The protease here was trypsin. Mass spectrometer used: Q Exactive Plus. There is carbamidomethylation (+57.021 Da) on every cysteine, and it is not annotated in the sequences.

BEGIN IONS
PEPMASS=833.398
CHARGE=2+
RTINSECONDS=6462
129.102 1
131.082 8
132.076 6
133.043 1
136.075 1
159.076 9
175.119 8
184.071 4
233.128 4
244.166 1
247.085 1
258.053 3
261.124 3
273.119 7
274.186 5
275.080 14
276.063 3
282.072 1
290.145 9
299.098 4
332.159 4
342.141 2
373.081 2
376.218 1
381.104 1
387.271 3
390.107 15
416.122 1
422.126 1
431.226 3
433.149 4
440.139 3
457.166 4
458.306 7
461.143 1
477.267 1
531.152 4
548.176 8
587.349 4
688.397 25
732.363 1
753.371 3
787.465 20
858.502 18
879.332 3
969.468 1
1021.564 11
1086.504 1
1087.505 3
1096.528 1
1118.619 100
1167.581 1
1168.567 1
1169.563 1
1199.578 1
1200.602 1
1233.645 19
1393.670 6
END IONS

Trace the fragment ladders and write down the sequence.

In neutral form, the 2+ precursor at m/z 833.398 has a mass of 1664.781 Da.

y ladder as read from the C-terminus, with water plus a proton (19.018) as the base:
y1 175.119: +156.101 = R
y2 274.186: +99.067 = V
y3 387.271: +113.085 = L/I
y4 458.306: +71.035 = A
y5 587.349: +129.043 = E
y6 688.397: +101.048 = T
y7 787.465: +99.068 = V
y8 858.502: +71.037 = A
y9 1021.564: +163.062 = Y
y10 1118.619: +97.055 = P
y11 1233.645: +115.026 = D
y12 1393.670: +160.025 = C(+57.02)
Mass difference, last y ion to MH+: 272.12 = an unresolved gap

The b ladder begins at 1.007 (a proton) and is read from the N-terminus:
b2 159.076: +158.069 = a gap, perhaps A + S, or G + T
b3 273.119: +114.043 = N
b4 433.149: +160.030 = C(+57.02)
b5 548.176: +115.027 = D
b(n) 879.332: +331.156 = an unresolved gap

Reading, N- to C-terminus: <gap 158.069>NCDPYAVTEALVR (unresolved stretches are given as masses). Each L may be isoleucine.

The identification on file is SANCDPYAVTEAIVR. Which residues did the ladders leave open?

158.069 Da is SA, whose residues add up to 158.069.
The peptide's calculated mass is 1664.783 Da.

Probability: 99%
Fragment matches:
* 131.082 = a2+
* 133.043 = C(cam) immonium
* 136.075 = Y immonium
* 159.076 = b2+
* 175.119 = y1+
* 233.128 = int(PY-CO)
* 247.085 = int(NC-CO)
* 261.124 = int(PY)
* 273.119 = b3+
* 274.186 = y2+
* 275.080 = int(NC)
* 276.063 = int(CD)
* 332.159 = int(PYA)
* 387.271 = y3+
* 390.107 = int(NCD)
* 416.122 = b4-NH3+
* 431.226 = int(PYAV)
* 433.149 = b4+
* 458.306 = y4+
* 461.143 = int(ANCD)
* 531.152 = b5-NH3+
* 548.176 = b5+
* 587.349 = y5+
* 688.397 = y6+
* 787.465 = y7+
* 858.502 = y8+
* 879.332 = b8+
* 1021.564 = y9+
* 1118.619 = y10+
* 1233.645 = y11+
* 1393.670 = y12+